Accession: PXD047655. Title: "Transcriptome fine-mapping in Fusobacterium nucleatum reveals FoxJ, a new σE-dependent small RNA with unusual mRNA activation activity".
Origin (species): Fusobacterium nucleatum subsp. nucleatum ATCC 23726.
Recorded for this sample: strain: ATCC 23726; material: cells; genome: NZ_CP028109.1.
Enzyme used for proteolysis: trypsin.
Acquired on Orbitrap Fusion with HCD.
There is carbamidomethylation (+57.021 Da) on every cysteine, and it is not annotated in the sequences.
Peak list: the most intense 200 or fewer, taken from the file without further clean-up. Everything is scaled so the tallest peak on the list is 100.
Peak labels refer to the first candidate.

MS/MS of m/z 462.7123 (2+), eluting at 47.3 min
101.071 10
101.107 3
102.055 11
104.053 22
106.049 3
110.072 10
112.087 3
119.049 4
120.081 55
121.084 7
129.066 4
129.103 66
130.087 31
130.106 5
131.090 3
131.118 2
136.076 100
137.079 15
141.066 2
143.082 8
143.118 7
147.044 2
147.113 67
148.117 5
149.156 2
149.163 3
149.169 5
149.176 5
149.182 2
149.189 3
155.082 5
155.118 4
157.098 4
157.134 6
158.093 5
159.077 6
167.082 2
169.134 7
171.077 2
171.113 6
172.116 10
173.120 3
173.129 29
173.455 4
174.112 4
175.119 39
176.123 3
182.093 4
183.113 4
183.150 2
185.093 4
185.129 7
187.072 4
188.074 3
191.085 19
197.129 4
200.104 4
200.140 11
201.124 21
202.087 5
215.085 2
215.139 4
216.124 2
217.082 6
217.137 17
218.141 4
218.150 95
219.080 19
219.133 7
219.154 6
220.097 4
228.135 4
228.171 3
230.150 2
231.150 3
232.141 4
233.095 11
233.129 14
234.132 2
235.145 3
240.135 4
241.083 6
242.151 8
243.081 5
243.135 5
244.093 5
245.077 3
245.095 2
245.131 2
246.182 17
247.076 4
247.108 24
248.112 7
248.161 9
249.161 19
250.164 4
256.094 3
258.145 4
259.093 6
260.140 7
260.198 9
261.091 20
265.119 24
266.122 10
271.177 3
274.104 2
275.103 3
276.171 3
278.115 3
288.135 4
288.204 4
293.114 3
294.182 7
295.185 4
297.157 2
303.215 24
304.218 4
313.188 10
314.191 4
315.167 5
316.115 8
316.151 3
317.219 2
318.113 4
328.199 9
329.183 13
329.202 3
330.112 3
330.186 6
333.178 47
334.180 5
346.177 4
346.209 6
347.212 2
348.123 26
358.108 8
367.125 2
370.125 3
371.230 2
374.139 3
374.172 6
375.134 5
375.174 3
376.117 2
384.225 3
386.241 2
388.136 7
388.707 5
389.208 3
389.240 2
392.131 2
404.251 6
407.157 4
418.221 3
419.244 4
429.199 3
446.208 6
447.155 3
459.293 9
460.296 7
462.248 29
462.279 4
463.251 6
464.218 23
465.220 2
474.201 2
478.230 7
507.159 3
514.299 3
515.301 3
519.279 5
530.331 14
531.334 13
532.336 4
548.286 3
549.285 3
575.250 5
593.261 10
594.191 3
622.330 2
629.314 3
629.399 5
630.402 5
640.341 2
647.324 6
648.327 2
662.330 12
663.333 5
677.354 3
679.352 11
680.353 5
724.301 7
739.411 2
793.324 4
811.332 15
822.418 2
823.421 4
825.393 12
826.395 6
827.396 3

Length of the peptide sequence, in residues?
The peptide has 8 residues.

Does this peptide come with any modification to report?
None to report.

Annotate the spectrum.
147.113: y1 | 218.150: y2 | 333.178: y3 | 593.261: y5 | 724.301: y6 | 811.332: y7 | 201.124: b2 | 129.103: y1-18 | 130.087: y1-17 | 200.140: y2-18 | 315.167: y3-18 | 316.151: y3-17 | 446.208: y4-18 | 575.250: y5-18 | 793.324: y7-18 | 183.113: b2-18 | 173.129: a2 | 318.113: internal-MDA | 330.112: internal-SME-18 | 348.123: internal-SME | 358.108: internal-EMD-18 | 376.117: internal-EMD | 392.131: internal-MEM | 447.155: internal-EMDA | 507.159: internal-MEMD | 101.107: immonium K | 102.055: immonium E | 104.053: immonium M | 130.106: y1-18 13C | 131.090: y1-17 13C | 148.117: y1 13C | 219.154: y2 13C | 334.180: y3 13C

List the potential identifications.
1. ISMEMDAK: 99%

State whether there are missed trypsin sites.
No.

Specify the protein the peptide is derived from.
Lipoprotein (HMPREF0397_0888, D5RCF3), residues 224 to 231.